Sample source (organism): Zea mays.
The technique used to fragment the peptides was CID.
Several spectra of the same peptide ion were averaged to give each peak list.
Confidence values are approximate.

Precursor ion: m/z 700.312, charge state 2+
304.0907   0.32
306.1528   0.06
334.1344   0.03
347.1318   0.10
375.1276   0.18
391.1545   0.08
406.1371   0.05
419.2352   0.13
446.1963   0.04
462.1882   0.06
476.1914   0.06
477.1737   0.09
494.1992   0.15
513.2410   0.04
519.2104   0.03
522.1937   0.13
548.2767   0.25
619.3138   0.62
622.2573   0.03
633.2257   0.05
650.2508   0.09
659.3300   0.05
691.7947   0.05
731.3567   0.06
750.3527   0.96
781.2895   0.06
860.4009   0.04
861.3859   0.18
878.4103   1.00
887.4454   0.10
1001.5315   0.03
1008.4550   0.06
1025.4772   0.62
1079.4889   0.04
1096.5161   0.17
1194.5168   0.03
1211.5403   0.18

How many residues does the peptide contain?
Residue count: 12.

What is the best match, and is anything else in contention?
GMDAFQMAELMR
Probability correct: 99%
Lower-ranked matches: none close

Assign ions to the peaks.
306.1528 = y2 +MR | 419.2352 = y3 +L | 548.2767 = y4 +E | 619.3138 = y5 +A | 750.3527 = y6 +M | 878.4103 = y7 +Q | 1025.4772 = y8 +F | 513.2410 = y8++ | 1096.5161 = y9 +A | 1211.5403 = y10 +D | 304.0907 = b3 +GMD | 375.1276 = b4 +A | 522.1937 = b5 +F | 650.2508 = b6 +Q | 781.2895 = b7 +M | 860.4009 = y7-H2O | 861.3859 = y7-NH3 | 1008.4550 = y8-NH3 | 1079.4889 = y9-NH3 | 1194.5168 = y10-NH3 | 633.2257 = b6-NH3 | 347.1318 = a4 | 494.1992 = a5 | 622.2573 = a6 | 691.7947 = precursor-NH3++ | 334.1344 = int DAF | 462.1882 = int DAFQ

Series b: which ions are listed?
b3, b4, b5, b6 and b7.

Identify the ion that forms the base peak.
m/z 878.4103 is assigned as y7, that is, the last 7 residues (QMAELMR), charge 1+.